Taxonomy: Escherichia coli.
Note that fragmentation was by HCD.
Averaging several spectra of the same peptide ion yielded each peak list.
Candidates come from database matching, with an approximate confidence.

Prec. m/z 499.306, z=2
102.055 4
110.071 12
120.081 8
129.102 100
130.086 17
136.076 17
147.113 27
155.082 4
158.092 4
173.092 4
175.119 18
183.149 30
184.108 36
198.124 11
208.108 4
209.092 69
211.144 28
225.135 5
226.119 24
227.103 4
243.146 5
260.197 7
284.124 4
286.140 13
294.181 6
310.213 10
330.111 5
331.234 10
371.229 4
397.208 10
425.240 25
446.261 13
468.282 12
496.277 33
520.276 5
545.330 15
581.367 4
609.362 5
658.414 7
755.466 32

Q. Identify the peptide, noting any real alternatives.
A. NKPIVDAIK
Chance of being right: 0.99

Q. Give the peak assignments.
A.
129.102,y_1-H2O
130.086,y_1-NH3
147.113,y_1
225.135,b_2-H2O
226.119,b_2-NH3
243.146,b_2
260.197,y_2
286.140,internal VDA
310.213,internal PIV
331.234,y_3
425.240,internal PIVD
446.261,y_4
496.277,internal PIVDA
545.330,y_5
609.362,internal PIVDAI
658.414,y_6
755.466,y_7

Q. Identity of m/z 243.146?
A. Ion: b_2. m/z: 243.146. Corresponds to the first 2 residues (NK), charge 1+.

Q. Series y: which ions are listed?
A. y1, y2, y3, y4, y5, y6 and y7.